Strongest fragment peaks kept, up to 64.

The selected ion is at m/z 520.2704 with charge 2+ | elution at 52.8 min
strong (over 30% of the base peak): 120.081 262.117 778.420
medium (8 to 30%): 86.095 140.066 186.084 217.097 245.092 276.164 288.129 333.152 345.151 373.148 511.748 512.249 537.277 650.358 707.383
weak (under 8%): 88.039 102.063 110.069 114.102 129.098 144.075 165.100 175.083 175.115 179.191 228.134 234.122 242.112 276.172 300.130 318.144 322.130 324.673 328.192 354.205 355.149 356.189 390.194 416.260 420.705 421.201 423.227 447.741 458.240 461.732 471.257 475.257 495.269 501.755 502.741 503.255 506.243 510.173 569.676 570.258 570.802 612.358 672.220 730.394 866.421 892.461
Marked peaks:
| m/z | ion |
|---|---|
| 175.12 | y1 +R |
| 276.16 | y2 +T |
| 423.23 | y3 +F |
| 537.28 | y4 +N |
| 650.36 | y5 +L |
| 707.38 | y6 +G |
| 778.42 | y7 +A |
| 892.46 | y8 +N |
| 262.12 | b2 +FN |
| 333.15 | b3 +A |
| 503.26 | b5 +GL |
| 245.09 | b2-NH3 |
| 373.15 | b4-NH3 |
| 234.12 | a2 |
| 511.75 | prec-NH3(2+) |
| 228.13 | int. LN |
| 356.19 | int. NAGL |
| 86.10 | imm. L/I |
| 120.08 | imm. F |
| 512.25 | prec-NH3(2+) 13C |
Sequence: FNAGLNFTR
Est. probability: 99%
Molecular formula: C47H70N14O13
Calculated mass: 1038.5247 Da
Matched intensity: 67%
Bond coverage: 8 of 8
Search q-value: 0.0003
Measured neutral mass: 1038.526 Da
Order not fixed by the main ion series: none

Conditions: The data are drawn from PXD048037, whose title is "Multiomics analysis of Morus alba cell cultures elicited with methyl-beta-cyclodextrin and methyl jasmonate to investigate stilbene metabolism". Species sampled: Morus alba. The sample: material: suspension culture cells; extract: total protein, phenol extraction, tryptic digest. Proteolytic enzyme: trypsin. How were the spectra acquired? On 6550 iFunnel Q-TOF LC/MS, using CID.